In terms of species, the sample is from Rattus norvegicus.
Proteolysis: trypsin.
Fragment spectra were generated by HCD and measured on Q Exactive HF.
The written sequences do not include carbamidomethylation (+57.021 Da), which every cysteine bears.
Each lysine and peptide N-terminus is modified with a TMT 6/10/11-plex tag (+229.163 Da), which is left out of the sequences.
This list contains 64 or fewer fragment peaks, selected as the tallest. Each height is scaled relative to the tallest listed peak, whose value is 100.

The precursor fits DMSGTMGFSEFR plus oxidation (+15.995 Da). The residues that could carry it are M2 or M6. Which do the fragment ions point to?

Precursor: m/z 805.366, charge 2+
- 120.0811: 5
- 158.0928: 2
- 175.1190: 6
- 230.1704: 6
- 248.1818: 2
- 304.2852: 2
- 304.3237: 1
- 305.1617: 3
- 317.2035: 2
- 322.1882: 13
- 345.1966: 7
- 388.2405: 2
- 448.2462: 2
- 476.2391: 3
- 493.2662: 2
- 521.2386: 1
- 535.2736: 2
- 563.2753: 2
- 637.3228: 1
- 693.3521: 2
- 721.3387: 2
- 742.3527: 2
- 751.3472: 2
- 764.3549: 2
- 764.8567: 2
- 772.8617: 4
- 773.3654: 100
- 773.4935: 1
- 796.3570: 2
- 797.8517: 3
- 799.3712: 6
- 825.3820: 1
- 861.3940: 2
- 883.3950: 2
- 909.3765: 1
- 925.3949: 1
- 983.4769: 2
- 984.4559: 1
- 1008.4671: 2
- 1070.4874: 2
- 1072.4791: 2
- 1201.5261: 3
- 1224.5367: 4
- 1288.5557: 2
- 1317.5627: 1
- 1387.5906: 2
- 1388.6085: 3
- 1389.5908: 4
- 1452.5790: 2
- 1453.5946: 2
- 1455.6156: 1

Judged by b2 at 476.2391, b3 at 563.2753 and b5 at 721.3387, the fit is to M6 and not to M2. The modification lies on M6, hence DMSGTM[Oxidation]GFSEFR.

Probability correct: 99%
Fragment annotation:
| m/z | ion |
|---|---|
| 120.0811 | immonium F |
| 158.0928 | y1-NH3 |
| 175.1190 | y1 |
| 230.1704 | tag ion |
| 305.1617 | y2-NH3 |
| 317.2035 | a1 |
| 322.1882 | y2 |
| 345.1966 | b1 |
| 448.2462 | a2 |
| 476.2391 | b2 |
| 521.2386 | y4-NH3 |
| 535.2736 | a3 |
| 563.2753 | b3 |
| 721.3387 | b5 |
| 742.3527 | y6 |
| 773.3654 | precursor-CH4SO 2+ |
| 796.3570 | precursor-H2O 2+ |
| 861.3940 | b7-CH4SO |
| 925.3949 | b7 |
| 1008.4671 | b8-CH4SO |
| 1070.4874 | y10-CH4SO |
| 1072.4791 | b8 |
| 1201.5261 | y11-CH4SO |
| 1224.5367 | b10-CH4SO |
| 1288.5557 | b10 |